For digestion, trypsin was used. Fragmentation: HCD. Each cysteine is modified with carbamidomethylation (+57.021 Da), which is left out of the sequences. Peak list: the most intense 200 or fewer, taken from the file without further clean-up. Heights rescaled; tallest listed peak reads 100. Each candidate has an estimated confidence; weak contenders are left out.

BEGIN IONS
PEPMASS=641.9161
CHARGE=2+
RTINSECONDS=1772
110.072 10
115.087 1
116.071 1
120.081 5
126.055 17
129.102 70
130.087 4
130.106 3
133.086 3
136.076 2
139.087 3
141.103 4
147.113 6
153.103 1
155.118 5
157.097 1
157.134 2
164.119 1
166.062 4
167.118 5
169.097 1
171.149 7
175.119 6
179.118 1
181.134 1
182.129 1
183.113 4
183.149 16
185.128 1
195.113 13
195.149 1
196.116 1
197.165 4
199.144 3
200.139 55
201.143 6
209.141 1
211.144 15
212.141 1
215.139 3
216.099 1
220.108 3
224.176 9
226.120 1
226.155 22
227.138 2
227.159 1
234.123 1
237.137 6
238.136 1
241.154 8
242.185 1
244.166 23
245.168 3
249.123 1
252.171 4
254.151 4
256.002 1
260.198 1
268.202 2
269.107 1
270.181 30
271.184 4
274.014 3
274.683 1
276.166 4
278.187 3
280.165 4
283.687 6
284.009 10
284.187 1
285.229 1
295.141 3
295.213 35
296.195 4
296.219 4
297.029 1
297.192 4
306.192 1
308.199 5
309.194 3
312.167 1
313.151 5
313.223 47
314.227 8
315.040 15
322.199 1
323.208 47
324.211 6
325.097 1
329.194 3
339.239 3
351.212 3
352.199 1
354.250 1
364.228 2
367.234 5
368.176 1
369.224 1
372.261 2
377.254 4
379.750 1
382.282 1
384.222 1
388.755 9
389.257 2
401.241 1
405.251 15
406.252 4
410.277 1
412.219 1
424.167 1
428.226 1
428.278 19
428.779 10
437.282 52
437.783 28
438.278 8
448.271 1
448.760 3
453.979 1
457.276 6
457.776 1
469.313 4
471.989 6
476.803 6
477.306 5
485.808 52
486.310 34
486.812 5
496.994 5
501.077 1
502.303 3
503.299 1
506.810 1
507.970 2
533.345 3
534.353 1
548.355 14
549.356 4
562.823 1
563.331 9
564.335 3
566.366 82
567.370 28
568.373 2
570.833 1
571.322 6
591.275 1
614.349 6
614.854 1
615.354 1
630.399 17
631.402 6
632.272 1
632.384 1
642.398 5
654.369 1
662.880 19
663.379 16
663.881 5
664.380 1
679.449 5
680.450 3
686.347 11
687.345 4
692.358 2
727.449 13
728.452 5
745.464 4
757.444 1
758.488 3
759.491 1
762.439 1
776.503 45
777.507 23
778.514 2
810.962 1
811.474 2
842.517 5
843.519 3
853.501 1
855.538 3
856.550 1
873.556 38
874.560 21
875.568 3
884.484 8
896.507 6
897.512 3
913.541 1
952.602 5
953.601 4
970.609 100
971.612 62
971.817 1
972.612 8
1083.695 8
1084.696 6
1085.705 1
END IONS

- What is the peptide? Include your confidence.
  AKIPPPLPPKPK
P(correct): 0.99

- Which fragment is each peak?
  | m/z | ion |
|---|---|
| 147.113 | y1 |
| 244.166 | y2 |
| 372.261 | y3 |
| 469.313 | y4 |
| 566.366 | y5 |
| 679.449 | y6 |
| 776.503 | y7 |
| 388.755 | y7 2+ |
| 873.556 | y8 |
| 437.282 | y8 2+ |
| 970.609 | y9 |
| 485.808 | y9 2+ |
| 1083.695 | y10 |
| 200.139 | b2 |
| 313.223 | b3 |
| 410.277 | b4 |
| 129.102 | y1-H2O |
| 130.087 | y1-NH3 |
| 226.155 | y2-H2O |
| 227.138 | y2-NH3 |
| 354.250 | y3-H2O |
| 182.129 | b2-H2O |
| 183.113 | b2-NH3 |
| 295.213 | b3-H2O |
| 296.195 | b3-NH3 |
| 285.229 | a3 |
| 382.282 | a4 |
| 167.118 | internal-PP-CO |
| 183.149 | internal-IP-CO |
| 195.113 | internal-PP |
| 211.144 | internal-IP |
| 242.185 | internal-KI |
| 308.199 | internal-IPP |
| 323.208 | internal-PPK |
| 339.239 | internal-KIP |
| 405.251 | internal-IPPP |
| 502.303 | internal-PPPLP |
| 533.345 | internal-PLPPK |
| 630.399 | internal-PPLPPK |
| 130.106 | y1-H2O isotope |
| 196.116 | internal-PP isotope |
| 201.143 | b2 isotope |
| 227.159 | y2-H2O isotope |
| 245.168 | y2 isotope |
| 296.219 | b3-H2O isotope |
| 314.227 | b3 isotope |
| 324.211 | internal-PPK isotope |
| 389.257 | y7 2+ isotope |
| 406.252 | internal-IPPP isotope |
| 437.783 | y8 2+ isotope |
| 486.310 | y9 2+ isotope |
| 486.812 | y9 2+ 2nd isotope |
| 534.353 | internal-PLPPK isotope |
| 567.370 | y5 isotope |
| 568.373 | y5 2nd isotope |
| 631.402 | internal-PPLPPK isotope |
| 680.450 | y6 isotope |
| 777.507 | y7 isotope |
| 778.514 | y7 2nd isotope |
| 874.560 | y8 isotope |
| 875.568 | y8 2nd isotope |
| 971.612 | y9 isotope |
| 972.612 | y9 2nd isotope |
| 1084.696 | y10 isotope |
| 1085.705 | y10 2nd isotope |

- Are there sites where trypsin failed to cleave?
  The chain stayed uncut after K2, which makes 1.